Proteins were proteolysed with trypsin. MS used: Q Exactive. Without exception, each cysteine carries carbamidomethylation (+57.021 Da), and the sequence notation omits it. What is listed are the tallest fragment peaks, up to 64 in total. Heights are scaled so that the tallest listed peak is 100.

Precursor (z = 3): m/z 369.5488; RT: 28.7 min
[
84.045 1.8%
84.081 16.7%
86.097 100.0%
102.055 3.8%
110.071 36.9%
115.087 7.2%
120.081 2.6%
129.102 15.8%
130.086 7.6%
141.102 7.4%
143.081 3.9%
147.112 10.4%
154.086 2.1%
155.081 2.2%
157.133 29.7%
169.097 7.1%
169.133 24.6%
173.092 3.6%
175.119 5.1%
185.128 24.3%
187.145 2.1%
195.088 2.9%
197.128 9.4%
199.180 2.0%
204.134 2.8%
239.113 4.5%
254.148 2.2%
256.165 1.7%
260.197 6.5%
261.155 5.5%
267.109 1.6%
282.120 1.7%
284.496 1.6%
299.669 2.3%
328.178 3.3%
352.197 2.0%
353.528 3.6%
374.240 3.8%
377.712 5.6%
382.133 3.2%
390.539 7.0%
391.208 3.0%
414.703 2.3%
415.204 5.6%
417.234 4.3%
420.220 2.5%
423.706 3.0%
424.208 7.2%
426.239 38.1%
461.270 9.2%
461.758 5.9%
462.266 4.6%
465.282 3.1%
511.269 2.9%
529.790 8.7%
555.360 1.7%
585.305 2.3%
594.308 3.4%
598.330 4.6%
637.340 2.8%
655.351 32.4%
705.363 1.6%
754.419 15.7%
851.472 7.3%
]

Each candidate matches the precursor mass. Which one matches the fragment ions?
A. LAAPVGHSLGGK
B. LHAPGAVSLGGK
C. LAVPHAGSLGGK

LAAPVGHSLGGK, labeled A. Matched b and y ions: 16 for A, 5 for B and 7 for C.

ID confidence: near certain
Peak annotations: 147.112: y1, 204.134: y2, 261.155: y3, 374.240: y4, 461.270: y5, 598.330: y6, 299.669: y6(2+), 655.351: y7, 328.178: y7(2+), 754.419: y8, 377.712: y8(2+), 851.472: y9, 426.239: y9(2+), 284.496: y9(3+), 461.758: y10(2+), 185.128: b2, 256.165: b3, 129.102: y1-18, 130.086: y1-17, 637.340: y7-18, 417.234: y9-18(2+), 157.133: a2, 115.087: internal-AA-28, 141.102: internal-AP-28, 143.081: internal-AA, 169.097: internal-AP, 169.133: internal-PV-28, 195.088: internal-GH, 197.128: internal-PV, 254.148: internal-PVG, 282.120: internal-GHS, 391.208: internal-PVGH, 84.081: immonium K-17, 86.097: immonium L/I, 110.071: immonium H